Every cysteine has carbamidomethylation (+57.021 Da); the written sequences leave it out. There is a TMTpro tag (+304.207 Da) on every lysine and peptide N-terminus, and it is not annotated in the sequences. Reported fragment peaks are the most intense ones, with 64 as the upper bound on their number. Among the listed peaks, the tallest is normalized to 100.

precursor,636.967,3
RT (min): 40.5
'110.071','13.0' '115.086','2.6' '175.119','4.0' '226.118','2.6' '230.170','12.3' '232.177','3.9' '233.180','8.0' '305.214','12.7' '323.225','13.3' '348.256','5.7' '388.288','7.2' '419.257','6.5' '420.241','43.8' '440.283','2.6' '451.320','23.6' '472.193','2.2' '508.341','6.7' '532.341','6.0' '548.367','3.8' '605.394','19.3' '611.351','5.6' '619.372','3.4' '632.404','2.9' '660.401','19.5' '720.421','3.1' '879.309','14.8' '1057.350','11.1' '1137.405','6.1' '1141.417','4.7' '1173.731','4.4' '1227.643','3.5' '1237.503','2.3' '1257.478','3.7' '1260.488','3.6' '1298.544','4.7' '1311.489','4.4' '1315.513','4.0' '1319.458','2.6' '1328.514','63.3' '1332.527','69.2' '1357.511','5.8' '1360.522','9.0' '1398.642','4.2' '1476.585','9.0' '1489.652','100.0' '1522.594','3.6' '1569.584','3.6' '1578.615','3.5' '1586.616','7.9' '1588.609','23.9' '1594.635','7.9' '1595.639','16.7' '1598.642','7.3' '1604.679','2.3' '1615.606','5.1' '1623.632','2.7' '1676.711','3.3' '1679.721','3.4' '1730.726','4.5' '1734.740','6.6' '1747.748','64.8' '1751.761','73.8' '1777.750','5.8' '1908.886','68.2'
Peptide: unassigned

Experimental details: This sample is of Rattus norvegicus origin. Digest: trypsin. Spectrometer: Q Exactive HF.